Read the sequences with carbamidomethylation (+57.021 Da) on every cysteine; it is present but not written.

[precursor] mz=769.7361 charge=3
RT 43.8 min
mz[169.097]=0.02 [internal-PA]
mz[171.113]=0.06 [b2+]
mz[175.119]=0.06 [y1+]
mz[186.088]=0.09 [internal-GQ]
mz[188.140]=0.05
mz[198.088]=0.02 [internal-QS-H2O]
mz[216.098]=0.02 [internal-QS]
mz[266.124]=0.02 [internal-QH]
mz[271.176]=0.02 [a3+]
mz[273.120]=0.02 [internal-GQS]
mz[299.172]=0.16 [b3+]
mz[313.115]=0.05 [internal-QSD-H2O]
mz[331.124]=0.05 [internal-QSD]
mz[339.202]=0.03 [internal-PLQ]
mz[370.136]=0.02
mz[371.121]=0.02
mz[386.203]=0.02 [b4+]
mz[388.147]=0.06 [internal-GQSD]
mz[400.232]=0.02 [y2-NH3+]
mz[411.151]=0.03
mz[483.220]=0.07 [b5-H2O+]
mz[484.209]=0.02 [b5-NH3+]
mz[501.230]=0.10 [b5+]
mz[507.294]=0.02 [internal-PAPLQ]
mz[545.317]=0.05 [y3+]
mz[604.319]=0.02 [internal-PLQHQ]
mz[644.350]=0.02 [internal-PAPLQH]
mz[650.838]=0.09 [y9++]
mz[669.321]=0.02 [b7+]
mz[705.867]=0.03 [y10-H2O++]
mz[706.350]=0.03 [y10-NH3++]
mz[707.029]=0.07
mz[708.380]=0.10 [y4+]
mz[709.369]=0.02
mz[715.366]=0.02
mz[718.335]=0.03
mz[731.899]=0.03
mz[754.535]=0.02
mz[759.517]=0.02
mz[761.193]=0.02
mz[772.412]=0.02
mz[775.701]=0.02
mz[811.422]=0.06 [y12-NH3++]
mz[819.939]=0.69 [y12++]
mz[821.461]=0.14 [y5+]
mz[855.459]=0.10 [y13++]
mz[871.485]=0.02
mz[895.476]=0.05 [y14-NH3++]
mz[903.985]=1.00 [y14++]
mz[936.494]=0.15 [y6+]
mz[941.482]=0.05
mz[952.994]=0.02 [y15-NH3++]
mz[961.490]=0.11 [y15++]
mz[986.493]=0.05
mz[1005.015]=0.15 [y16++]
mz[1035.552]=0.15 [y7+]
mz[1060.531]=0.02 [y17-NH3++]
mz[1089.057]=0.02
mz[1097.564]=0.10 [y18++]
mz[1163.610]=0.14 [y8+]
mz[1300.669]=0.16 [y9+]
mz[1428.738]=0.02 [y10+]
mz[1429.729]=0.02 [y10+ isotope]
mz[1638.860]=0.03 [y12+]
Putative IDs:
#1 LGQSDPAPLQHQVDIYQK(gg)R - 99%
Chemical formula: C100H159N31O32
Monoisotopic mass: 2306.1767 Da
Explained intensity: 90%
Bond coverage: 16 of 18
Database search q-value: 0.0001
Order not shown by the fragments: P8-L9, Q17-K18

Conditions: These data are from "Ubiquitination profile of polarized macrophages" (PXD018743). The sample material stems from Mus musculus. Proteolysis was carried out with trypsin. Recorded with HCD fragmentation (instrument: Q Exactive).